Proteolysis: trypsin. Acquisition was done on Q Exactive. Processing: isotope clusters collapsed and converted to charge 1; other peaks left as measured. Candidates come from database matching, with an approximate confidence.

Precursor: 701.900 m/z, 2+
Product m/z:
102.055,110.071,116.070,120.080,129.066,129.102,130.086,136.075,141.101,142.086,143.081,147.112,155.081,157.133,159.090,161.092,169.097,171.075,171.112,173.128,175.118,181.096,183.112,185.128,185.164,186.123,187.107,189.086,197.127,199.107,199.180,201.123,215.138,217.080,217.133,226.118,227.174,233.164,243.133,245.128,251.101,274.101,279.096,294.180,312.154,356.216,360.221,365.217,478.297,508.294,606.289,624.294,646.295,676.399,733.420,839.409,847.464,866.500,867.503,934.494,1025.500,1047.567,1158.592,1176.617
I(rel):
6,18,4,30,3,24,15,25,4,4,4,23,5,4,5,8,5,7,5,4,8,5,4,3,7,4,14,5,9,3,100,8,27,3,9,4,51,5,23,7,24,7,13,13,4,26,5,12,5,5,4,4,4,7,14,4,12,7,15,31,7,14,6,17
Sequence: IIELSNGPTLAFK, 99%
Calculated monoisotopic mass: 1401.7868 Da; Backbone bonds with an ion: 10 of 12; Neutral mass: 1401.785 Da; Order taken from the database: P8-T9
Labelled peaks: 199.18 a2, 227.17 b2, 934.49 y9, 120.08 imm(F), 215.14 int. TL, 356.22 b3, 129.10 y1-H2O, 147.11 y1, 243.13 int. IE, 1176.62 y11, 130.09 y1-NH3, 733.42 y7, 294.18 y2, 365.22 y3, 847.46 y8, 197.13 int. TL-H2O, 201.12 int. LS, 676.40 y6, 102.06 imm(E), 171.11 int. PT-CO, 181.10 int. PT-H2O, 478.30 y4, 155.08 int. GP, 173.13 int. LS-CO, 157.13 int. LA-CO, 183.11 int. LS-H2O, 185.13 int. LA, 199.11 int. PT